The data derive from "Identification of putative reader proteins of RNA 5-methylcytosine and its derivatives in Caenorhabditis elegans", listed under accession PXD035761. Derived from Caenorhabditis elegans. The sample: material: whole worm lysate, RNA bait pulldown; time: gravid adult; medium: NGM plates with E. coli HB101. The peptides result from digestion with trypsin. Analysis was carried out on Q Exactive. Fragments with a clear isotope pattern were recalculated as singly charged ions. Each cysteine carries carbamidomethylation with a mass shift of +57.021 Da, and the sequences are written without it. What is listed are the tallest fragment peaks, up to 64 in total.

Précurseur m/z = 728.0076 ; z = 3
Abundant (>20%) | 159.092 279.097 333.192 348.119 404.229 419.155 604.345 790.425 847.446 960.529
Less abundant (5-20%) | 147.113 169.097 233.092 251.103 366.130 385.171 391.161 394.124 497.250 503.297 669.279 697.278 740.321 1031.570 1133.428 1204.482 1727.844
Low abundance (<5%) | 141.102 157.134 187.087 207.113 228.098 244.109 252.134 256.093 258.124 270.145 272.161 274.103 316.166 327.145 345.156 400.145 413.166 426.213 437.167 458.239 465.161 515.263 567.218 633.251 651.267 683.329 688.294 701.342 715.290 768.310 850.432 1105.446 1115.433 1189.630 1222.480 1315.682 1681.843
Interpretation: YDSAPATDGS(fo)GTALGWTVAWK (60%); or YDSAPAT(fo)DGSGTALGWTVAWK (10%)
Neutral mass: 2181.001 Da
Matched peaks, assuming the first: 141.102: internal AP-CO; 147.113: y1; 159.092: immonium W; 169.097: internal AP; 244.109: internal GW; 251.103: a2; 252.134: internal PAT-H2O; 256.093: internal DSA-H2O; 258.124: internal AW; 270.145: internal PAT; 272.161: internal TVA; 274.103: internal DSA; 279.097: b2; 316.166: y2-NH3; 327.145: internal GWT-H2O; 333.192: y2; 345.156: internal GWT; 348.119: b3-H2O; 366.130: b3; 385.171: internal PATD; 404.229: y3; 419.155: b4-H2O; 437.167: b4; 458.239: internal LGWT; 503.297: y4; 604.345: y5; 688.294: b7-H2O; 790.425: y6; 847.446: y7; 960.529: y8; 1031.570: y9; 1133.428: b12-H2O; 1189.630: y11; 1204.482: b13-H2O; 1222.480: b13; 1727.844: y17-H2O